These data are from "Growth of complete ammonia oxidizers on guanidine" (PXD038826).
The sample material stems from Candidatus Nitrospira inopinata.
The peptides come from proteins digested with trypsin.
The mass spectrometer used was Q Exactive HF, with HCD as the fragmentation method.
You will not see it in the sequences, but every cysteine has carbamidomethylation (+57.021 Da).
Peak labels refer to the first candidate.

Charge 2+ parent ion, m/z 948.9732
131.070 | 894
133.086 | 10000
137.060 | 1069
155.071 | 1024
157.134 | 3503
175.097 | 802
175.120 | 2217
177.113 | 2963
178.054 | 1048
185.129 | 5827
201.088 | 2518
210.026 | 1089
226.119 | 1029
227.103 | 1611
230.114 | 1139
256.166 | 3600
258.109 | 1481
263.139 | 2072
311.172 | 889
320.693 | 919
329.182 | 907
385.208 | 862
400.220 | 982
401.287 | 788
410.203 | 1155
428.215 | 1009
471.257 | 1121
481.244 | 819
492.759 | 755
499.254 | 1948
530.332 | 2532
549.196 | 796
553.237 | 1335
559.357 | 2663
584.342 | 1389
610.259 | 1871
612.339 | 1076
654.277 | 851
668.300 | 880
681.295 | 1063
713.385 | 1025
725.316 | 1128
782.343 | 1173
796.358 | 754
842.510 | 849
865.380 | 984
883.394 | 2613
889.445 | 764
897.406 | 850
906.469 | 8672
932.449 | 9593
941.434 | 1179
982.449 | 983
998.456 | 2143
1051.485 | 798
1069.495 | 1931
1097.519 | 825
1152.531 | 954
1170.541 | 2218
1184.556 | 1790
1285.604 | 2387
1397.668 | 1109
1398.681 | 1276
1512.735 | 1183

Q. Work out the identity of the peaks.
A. a2 (157.134), b2 (185.129), y2-H2O (226.119), y2-NH3 (227.103), int(TAG) (230.114), b3 (256.166), int(AEG) (258.109), int(GGLT) (329.182), b4 (385.208), a6 (471.257), b6-H2O (481.244), b6 (499.254), a7 (584.342), b7 (612.339), y6 (668.300), b8 (713.385), y7 (725.316), y8 (796.358), y9 (897.406), y10 (998.456), y11 (1097.519), y12 (1184.556), y13 (1285.604), y14 (1398.681), y16 (1512.735)

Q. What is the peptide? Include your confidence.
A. {"ALAEGGLTSVTTAGHADTQP": "firm, 99%"}